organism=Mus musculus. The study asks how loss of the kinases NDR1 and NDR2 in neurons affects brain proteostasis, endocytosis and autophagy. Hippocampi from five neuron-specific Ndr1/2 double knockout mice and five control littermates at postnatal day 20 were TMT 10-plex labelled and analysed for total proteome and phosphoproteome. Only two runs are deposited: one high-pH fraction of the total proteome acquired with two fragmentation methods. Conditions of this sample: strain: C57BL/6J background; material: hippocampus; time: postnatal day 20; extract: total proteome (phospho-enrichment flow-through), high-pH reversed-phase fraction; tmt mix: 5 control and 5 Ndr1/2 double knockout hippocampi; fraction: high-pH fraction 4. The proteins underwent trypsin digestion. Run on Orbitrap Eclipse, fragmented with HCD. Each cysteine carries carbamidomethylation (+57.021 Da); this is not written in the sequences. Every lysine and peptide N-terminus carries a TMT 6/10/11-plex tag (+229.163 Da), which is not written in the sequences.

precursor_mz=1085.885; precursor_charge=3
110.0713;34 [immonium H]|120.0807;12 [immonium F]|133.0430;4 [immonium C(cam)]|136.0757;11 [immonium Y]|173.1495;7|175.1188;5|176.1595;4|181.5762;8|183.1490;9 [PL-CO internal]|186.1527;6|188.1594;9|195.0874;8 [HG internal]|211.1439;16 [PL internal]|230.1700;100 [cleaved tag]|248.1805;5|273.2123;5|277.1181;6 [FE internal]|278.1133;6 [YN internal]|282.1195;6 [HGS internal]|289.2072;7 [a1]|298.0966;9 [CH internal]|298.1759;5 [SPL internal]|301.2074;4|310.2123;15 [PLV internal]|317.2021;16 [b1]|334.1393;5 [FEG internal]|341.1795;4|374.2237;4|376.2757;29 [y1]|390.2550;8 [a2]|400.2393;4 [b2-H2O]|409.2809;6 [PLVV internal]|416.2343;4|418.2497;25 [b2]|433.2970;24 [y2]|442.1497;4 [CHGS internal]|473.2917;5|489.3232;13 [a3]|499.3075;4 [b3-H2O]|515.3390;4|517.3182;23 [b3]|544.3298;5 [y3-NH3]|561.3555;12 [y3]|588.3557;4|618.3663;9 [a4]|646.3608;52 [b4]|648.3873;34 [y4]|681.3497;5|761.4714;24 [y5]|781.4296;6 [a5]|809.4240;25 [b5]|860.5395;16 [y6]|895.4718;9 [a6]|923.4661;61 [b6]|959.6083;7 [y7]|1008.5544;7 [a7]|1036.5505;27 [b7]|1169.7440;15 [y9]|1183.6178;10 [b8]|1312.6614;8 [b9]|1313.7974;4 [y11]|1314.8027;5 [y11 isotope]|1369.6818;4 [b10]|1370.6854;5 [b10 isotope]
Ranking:
* STVEYNIFEGM(+15.99)ECHGSPLVVISQGK, confident, 99%
PTMs: oxidation on M11; Formula: C137[13C]8H229N33[15N]2O45S2; Calculated monoisotopic mass: 3254.6357 Da; Intensity explained: 90%; Bonds covered: 19 of 24; Protein: Dihydropyrimidinase-related protein 1 (Crmp1, P97427); Location: 427-451; Organism: Mus musculus; Order taken from the database: M11-H14, G15-S16, P17-L18